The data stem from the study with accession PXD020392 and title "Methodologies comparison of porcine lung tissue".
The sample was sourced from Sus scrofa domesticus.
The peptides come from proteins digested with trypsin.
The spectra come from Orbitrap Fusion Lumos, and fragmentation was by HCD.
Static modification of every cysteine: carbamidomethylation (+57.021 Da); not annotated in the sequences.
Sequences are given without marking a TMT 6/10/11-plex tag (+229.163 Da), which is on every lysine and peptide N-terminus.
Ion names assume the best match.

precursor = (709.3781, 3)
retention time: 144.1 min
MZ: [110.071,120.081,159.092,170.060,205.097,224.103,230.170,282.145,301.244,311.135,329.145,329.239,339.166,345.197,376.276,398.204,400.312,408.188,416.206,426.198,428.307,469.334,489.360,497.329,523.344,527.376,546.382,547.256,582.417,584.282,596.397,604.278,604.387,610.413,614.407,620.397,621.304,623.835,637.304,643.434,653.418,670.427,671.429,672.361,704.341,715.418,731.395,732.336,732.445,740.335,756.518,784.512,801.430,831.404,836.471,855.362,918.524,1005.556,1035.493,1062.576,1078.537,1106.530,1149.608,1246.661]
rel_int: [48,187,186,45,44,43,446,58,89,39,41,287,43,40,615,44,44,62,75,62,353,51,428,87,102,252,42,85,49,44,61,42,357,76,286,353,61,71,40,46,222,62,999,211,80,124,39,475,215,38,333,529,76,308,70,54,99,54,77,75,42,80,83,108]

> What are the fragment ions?
  120.081 imm F
  230.170 whole tag
  345.197 b1
  376.276 y1
  523.344 y2
  547.256 b3
  604.278 b4
  620.397 y3
  704.341 a5
  732.336 b5
  831.404 b6
  836.471 y5
  1035.493 b8
  1078.537 a9
  1106.530 b9

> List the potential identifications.
1) DSDGQVFGALASEPFK [99%]
Another precursor seems to contribute: VVVSGLPPSGSWQDLK (3+, m/z 709.75): b2 428.307, y2 489.360, b3 527.376, y3 604.387, b4 614.407, b5 671.429, y4 732.445, b6 784.512, y5 918.524, y6 1005.556, y7 1062.576, y8 1149.608, y9 1246.661